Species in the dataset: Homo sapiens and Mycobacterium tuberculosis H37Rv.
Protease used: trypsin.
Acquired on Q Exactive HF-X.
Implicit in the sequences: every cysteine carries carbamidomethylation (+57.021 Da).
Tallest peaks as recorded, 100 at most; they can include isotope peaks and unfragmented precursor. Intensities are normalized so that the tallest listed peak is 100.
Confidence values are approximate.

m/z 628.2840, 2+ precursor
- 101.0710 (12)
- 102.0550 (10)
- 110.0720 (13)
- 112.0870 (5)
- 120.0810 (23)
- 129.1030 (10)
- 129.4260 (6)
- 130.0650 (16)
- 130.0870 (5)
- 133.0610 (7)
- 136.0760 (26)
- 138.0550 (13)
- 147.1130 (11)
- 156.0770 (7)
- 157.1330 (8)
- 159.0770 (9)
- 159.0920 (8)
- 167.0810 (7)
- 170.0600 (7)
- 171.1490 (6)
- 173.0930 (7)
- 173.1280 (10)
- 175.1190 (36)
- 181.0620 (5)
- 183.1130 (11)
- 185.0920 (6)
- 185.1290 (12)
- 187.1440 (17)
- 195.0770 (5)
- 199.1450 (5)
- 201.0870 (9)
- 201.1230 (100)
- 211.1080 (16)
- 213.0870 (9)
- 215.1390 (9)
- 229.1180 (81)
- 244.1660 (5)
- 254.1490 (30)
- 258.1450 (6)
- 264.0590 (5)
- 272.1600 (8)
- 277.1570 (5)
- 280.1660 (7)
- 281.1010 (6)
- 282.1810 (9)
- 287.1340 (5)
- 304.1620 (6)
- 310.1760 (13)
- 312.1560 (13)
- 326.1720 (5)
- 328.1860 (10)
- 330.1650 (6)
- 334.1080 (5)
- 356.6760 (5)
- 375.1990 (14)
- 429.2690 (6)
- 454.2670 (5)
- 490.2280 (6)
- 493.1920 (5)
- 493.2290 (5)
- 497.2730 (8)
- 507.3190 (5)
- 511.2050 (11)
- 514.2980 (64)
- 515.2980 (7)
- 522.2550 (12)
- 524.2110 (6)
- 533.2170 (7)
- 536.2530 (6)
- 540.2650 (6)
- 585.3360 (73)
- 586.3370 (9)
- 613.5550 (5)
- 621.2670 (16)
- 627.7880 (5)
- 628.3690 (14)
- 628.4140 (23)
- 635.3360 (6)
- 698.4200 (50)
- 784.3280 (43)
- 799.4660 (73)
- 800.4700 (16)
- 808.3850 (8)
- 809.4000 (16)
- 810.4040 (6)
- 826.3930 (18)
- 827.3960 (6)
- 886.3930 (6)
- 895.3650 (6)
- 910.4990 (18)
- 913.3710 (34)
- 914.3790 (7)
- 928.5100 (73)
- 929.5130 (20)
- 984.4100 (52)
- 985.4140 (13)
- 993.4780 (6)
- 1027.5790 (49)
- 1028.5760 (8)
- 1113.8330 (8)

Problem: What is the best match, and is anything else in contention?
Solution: ASLAEYMDAER
Match probability: 99%

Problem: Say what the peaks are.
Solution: 102.0550 = E immonium; 112.0870 = R-NH3 immonium; 136.0760 = Y immonium; 159.0770 = b2; 175.1190 = y1; 244.1660 = a3; 254.1490 = b3-H2O; 272.1600 = b3; 287.1340 = y2-NH3; 304.1620 = y2; 375.1990 = y3; 490.2280 = y4; 621.2670 = y5; 784.3280 = y6; 895.3650 = y7-H2O; 913.3710 = y7; 914.3790 = y7 isotope; 984.4100 = y8; 985.4140 = y8 isotope
Looks chimeric with: EVVETLAPIER (2+, m/z 628.35): 229.1180 = b2; 328.1860 = b3; 514.2980 = y4; 585.3360 = y5; 698.4200 = y6; 799.4660 = y7; 928.5100 = y8; 1027.5790 = y9